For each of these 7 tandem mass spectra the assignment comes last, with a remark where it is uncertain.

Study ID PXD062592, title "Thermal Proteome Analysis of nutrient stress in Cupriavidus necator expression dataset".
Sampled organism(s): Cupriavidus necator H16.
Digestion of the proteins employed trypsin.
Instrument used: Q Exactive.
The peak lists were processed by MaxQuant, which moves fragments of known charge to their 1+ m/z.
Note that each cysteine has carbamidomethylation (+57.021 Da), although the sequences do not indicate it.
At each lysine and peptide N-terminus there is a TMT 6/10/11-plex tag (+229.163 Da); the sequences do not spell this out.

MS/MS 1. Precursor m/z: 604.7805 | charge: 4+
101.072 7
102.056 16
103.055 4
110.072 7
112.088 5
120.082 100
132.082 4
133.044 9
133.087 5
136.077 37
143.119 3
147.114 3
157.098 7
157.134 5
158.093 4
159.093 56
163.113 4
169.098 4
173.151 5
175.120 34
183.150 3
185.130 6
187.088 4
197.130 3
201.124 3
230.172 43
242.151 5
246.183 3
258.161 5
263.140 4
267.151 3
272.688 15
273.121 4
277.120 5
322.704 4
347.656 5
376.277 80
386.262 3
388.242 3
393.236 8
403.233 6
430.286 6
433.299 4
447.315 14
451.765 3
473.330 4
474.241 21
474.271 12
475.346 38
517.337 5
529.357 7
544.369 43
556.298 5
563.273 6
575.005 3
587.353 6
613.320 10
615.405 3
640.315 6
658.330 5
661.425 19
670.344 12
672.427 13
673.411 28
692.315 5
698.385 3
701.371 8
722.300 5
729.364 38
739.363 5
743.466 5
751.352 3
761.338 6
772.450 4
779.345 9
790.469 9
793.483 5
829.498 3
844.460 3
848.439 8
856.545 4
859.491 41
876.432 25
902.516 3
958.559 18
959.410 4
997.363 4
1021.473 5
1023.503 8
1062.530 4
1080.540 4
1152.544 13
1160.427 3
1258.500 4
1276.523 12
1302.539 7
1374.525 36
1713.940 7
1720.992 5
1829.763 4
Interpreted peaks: 230.172 -> intact tag | 729.364 -> y12++ | 136.077 -> immonium Y | 1374.525 -> b9 | 175.120 -> y1 | 102.056 -> immonium E | 670.344 -> b4 | 474.271 -> y4 | 613.320 -> b3 | 133.044 -> immonium C(cam) | 393.236 -> b1 | 101.072 -> immonium Q | 403.233 -> y3 | 587.353 -> y5 | 556.298 -> b2 | 112.088 -> immonium R-NH3 | 273.121 -> y2-NH3 | 158.093 -> y1-NH3 | 1829.763 -> b13 | 959.410 -> b6 | 844.460 -> y7 | 698.385 -> y6-NH3
First choice: YYGGCEYVDVVEQLAIDR, carrying a calcium ion in place of two protons (+37.947 Da) at an undetermined site
Conf.: 0.90
Protein match: Serine hydroxymethyltransferase (glyA, Q0K7W0)

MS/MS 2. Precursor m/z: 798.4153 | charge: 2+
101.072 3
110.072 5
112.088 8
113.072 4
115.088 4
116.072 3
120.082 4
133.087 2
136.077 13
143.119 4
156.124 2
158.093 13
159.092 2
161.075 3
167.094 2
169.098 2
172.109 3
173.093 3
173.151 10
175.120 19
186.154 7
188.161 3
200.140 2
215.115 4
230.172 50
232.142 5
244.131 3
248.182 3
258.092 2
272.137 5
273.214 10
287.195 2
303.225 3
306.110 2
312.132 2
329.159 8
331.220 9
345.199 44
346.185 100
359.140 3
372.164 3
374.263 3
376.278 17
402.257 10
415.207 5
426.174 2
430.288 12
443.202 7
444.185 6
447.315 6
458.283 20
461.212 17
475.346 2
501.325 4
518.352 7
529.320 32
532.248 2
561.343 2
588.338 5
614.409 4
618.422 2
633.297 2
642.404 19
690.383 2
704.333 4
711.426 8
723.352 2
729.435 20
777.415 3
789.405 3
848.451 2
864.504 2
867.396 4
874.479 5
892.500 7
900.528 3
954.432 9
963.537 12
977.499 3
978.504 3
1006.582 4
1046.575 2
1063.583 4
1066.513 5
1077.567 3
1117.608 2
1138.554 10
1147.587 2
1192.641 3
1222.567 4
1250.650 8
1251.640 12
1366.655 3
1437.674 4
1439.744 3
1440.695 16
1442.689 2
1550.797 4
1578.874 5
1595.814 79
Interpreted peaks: 346.185 -> y4 | 230.172 -> intact tag | 345.199 -> b1 | 529.320 -> b3 | 458.283 -> b2 | 729.435 -> b5 | 642.404 -> b4 | 175.120 -> y1 | 461.212 -> y5 | 136.077 -> immonium Y | 158.093 -> y1-NH3 | 963.537 -> b7 | 1251.640 -> y13 | 430.288 -> a2 | 1138.554 -> y12 | 954.432 -> y10 | 329.159 -> y4-NH3 | 711.426 -> b5-H2O | 1250.650 -> b10 | 112.088 -> immonium R-NH3 | 892.500 -> b6 | 444.185 -> y5-NH3 | 232.142 -> y2 | 272.137 -> y3-NH3 | 704.333 -> y8 | 501.325 -> a3 | 614.409 -> a4 | 215.115 -> y2-NH3 | 867.396 -> y9 | 789.405 -> parent-H2O++ | 244.131 -> int(ATA) | 173.093 -> int(AT) | 864.504 -> a6 | 1117.608 -> b9-H2O | 633.297 -> y7 | 532.248 -> y6 | 1046.575 -> b8-H2O
First choice: DIALSYATAN(deam)GGGR
Conf.: 0.99
Elemental formula: C65[13C]4H111N18[15N]O24 | Calculated mass: 1594.8154 Da | Protein match: Ketol-acid reductoisomerase (NADP(+)) (ilvC, Q0KCU2) | Stretches of unproven order: none

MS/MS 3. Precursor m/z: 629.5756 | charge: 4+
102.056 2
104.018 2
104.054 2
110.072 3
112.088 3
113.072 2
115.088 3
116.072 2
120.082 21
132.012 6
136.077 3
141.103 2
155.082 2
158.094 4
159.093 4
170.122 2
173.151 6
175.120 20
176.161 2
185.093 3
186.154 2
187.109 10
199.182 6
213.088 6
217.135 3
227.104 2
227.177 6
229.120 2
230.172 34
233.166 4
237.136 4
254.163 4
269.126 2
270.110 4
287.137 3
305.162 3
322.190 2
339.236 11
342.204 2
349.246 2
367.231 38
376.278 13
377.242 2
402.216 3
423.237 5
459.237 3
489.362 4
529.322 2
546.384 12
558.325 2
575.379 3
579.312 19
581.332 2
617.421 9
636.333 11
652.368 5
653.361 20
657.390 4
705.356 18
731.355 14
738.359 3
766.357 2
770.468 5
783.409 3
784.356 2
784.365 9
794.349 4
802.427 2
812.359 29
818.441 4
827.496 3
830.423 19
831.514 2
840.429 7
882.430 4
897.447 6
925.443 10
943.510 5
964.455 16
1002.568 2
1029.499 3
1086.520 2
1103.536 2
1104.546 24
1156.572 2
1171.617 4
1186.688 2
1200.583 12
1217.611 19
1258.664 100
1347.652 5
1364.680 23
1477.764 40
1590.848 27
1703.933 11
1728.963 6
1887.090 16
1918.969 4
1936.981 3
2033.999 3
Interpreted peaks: none
First choice: no confident match

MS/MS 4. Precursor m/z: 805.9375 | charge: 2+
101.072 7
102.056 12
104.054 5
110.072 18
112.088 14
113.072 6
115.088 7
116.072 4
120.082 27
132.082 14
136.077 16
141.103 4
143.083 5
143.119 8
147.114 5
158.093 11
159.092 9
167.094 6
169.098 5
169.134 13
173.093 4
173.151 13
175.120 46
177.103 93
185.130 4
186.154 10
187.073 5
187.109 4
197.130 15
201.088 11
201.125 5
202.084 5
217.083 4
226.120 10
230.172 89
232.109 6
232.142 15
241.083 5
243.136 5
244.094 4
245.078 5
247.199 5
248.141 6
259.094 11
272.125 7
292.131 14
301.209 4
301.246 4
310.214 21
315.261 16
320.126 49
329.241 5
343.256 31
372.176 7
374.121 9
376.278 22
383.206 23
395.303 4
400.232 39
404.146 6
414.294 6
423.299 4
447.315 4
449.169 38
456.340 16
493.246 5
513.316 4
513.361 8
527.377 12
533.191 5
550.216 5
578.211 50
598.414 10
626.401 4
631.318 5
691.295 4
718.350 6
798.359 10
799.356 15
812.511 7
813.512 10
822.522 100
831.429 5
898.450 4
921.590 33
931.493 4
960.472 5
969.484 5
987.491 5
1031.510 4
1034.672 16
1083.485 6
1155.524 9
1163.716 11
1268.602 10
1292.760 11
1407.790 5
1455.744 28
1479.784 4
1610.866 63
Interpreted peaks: 230.172 -> intact tag | 175.120 -> y1 | 343.256 -> b1 | 120.082 -> immonium F | 456.340 -> b2 | 315.261 -> a1 | 799.356 -> y7 iso1 | 112.088 -> immonium R-NH3 | 527.377 -> b3 | 158.093 -> y1-NH3 | 598.414 -> b4 | 798.359 -> y7 | 813.512 -> b6 iso1 | 812.511 -> b6 | 1083.485 -> y10 | 104.054 -> immonium M
First choice: LLAAVDMGSNSFR as its M+1 isotope
Conf.: 0.45
Not ruled out: another sequence or form 0.55

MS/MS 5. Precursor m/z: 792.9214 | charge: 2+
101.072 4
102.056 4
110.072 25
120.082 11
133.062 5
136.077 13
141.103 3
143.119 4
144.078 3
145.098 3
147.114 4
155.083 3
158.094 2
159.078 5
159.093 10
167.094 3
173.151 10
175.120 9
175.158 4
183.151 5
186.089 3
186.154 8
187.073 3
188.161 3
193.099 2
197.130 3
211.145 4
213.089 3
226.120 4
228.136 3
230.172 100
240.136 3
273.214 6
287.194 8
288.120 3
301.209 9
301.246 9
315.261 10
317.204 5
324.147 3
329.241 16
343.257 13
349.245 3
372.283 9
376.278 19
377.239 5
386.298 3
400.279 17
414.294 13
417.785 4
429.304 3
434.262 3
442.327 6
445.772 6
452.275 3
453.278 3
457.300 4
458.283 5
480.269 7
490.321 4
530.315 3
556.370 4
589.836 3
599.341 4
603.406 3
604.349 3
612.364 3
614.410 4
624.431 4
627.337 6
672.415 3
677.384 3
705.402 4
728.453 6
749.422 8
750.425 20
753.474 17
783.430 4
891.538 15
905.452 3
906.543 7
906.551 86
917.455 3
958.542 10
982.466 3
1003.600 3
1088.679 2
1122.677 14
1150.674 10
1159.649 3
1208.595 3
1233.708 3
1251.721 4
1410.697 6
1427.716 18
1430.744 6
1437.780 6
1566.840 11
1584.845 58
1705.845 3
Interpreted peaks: 230.172 -> intact tag | 1122.677 -> a6 | 120.082 -> immonium F | 1150.674 -> b6 | 906.543 -> b4 | 1437.780 -> b9 | 377.239 -> b1 | 1251.721 -> b7 | 102.056 -> immonium E | 1233.708 -> b7-H2O | 1003.600 -> b5 | 1208.595 -> y9 | 349.245 -> a1 | 434.262 -> b2
First choice: FGKDPFTGEE
Conf.: 0.80
Not ruled out: another sequence or form 0.20

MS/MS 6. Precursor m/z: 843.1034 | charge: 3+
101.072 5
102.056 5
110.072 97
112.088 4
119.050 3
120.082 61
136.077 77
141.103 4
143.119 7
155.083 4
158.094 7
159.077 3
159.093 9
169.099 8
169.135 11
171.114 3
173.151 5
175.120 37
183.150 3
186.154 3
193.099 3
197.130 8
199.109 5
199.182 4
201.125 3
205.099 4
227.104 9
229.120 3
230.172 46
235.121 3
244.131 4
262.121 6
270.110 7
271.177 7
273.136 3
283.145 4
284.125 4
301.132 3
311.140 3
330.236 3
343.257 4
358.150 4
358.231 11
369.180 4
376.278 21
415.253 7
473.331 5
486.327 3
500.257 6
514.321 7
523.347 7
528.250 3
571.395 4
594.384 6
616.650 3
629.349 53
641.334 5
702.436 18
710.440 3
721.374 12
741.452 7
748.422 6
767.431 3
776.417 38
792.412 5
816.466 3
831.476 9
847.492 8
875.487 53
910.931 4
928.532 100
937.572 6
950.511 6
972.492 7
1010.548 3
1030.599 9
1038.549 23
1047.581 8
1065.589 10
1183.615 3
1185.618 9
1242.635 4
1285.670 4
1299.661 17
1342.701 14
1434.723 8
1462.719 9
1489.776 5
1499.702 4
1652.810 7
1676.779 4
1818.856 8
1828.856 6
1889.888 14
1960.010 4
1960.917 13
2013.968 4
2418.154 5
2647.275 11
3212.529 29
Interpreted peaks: 928.532 -> y8 | 110.072 -> immonium H | 136.077 -> immonium Y | 120.082 -> immonium F | 875.487 -> b6 | 629.349 -> b4 | 230.172 -> intact tag | 776.417 -> b5 | 175.120 -> y1 | 1038.549 -> b7 | 702.436 -> y6 | 1299.661 -> b10 | 1342.701 -> y12 | 358.231 -> b1 | 1065.589 -> y9 | 831.476 -> y7 | 227.104 -> int(PE) | 1462.719 -> b11 | 1185.618 -> b8 | 847.492 -> a6 | 1434.723 -> a11 | 1047.581 -> y9-H2O | 158.094 -> y1-NH3 | 143.119 -> int(GL-CO) | 415.253 -> b2 | 514.321 -> b3 | 271.177 -> y2-NH3 | 748.422 -> a5 | 262.121 -> int(FGG) | 199.109 -> int(PE-CO) | 102.056 -> immonium E | 1489.776 -> y13 | 101.072 -> immonium Q | 641.334 -> int(PEMGLL) | 358.150 -> int(GYH) | 571.395 -> y5 | 1285.670 -> y11 | 283.145 -> int(YF-CO) | 1242.635 -> b9 | 112.088 -> immonium R-NH3 | 205.099 -> int(FG) | 1010.548 -> a7 | 235.121 -> int(HP) | 330.236 -> a1 | 301.132 -> int(YH) | 273.136 -> int(YH-CO) | 528.250 -> int(PEMGL) | 311.140 -> int(YF) | 486.327 -> a3 | 171.114 -> int(GL)
First choice: QGVDFVYFGGYHPEMGLLLR
Conf.: 0.99
Elemental formula: C116[13C]4H176N27[15N]O30S | Calculated mass: 2526.2932 Da | Protein match: ABC-type transporter, periplasmic component: HAAT family (livK1, Q0K8G3) | Stretches of unproven order: G16-L19

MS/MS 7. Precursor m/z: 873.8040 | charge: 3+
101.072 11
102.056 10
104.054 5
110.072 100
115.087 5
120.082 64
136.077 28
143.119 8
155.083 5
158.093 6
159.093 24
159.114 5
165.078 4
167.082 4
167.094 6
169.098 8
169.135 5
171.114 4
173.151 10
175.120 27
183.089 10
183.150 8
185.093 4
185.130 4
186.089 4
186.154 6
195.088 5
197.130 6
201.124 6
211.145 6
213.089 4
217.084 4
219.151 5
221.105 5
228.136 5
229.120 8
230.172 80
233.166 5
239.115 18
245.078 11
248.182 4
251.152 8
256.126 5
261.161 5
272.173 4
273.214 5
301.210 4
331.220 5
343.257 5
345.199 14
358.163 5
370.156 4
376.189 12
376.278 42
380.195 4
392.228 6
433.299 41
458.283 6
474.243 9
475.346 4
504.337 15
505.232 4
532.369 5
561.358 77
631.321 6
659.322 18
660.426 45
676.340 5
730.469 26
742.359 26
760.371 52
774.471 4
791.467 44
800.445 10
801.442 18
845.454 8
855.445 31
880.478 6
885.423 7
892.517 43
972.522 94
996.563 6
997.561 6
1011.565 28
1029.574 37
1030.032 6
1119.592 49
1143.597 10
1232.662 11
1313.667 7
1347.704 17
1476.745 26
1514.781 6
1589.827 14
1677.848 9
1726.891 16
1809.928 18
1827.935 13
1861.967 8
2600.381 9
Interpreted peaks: 110.072 -> immonium H | 972.522 -> b7 | 230.172 -> intact tag | 561.358 -> y4 | 120.082 -> immonium F | 760.371 -> b5 | 1119.592 -> b8 | 660.426 -> y5 | 791.467 -> y6 | 892.517 -> y7 | 376.278 -> y1 | 433.299 -> y2 | 1029.574 -> y8 | 855.445 -> b6-H2O | 1011.565 -> y8-H2O | 742.359 -> b5-H2O | 1476.745 -> b11 | 239.115 -> int(HT) | 1809.928 -> b14-H2O | 659.322 -> b4 | 1347.704 -> b10 | 1726.891 -> b13 | 504.337 -> y3 | 1589.827 -> b12 | 345.199 -> b1 | 1827.935 -> b14 | 376.189 -> int(FID) | 101.072 -> immonium Q | 245.078 -> int(DE) | 102.056 -> immonium E | 474.243 -> b2 | 229.120 -> int(ID) | 251.152 -> int(IH) | 158.093 -> int(GQ-CO) | 201.124 -> int(ID-CO) | 233.166 -> int(FI-CO) | 104.054 -> immonium M | 261.161 -> int(FI) | 358.163 -> int(IDE) | 228.136 -> int(VGA) | 221.105 -> int(HT-H2O) | 217.084 -> int(DE-CO) | 505.232 -> int(FIDE) | 370.156 -> int(HTM) | 380.195 -> int(EIH) | 186.089 -> int(GQ)
First choice: DEGQTIVFIDEIHTMVGAGK as its M+1 isotope
Conf.: 0.99
Elemental formula: C110[13C]8H190N26[15N]2O36S | Calculated mass: 2617.3827 Da | Protein match: Chaperone protein ClpB (clpB1, Q0K9H5) | Stretches of unproven order: G3-Q4, I6-V7, I9-D10